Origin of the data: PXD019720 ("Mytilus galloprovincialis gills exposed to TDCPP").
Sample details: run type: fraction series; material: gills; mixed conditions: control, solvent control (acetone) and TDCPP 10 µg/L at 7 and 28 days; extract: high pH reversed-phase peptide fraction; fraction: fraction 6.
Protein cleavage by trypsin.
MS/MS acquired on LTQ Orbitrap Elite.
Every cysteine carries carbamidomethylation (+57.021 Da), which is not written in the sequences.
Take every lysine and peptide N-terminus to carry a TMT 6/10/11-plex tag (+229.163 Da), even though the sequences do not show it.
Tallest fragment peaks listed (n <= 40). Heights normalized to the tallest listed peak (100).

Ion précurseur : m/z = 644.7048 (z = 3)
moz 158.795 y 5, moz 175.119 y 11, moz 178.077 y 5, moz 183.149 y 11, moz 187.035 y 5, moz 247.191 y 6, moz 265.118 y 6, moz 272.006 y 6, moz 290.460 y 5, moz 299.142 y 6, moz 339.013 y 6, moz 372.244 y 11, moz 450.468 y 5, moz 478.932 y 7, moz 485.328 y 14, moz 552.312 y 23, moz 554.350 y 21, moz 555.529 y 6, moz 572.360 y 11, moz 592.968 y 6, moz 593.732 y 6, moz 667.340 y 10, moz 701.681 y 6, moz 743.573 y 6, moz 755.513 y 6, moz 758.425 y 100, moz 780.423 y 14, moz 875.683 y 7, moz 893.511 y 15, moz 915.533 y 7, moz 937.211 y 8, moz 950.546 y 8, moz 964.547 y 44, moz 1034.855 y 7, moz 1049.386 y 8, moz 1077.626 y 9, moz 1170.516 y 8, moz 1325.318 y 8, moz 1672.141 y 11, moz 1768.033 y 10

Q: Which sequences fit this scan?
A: AALSADPLALLDYTLR
How sure: 99%
Next best: n/a

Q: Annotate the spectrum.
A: 758.425 -> b6, 964.547 -> y8, 552.312 -> y4, 554.350 -> b4-H2O, 893.511 -> y7, 485.328 -> b3, 780.423 -> y6, 372.244 -> b2, 175.119 -> y1, 572.360 -> b4, 667.340 -> y5, 1077.626 -> y9, 950.546 -> b8-H2O, 265.118 -> YT internal

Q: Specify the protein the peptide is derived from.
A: Protocadherin Fat 4 (MGAL_10B040811, A0A8B6CNR6), residues 766 to 781; it is shared, with other genes numbering 1.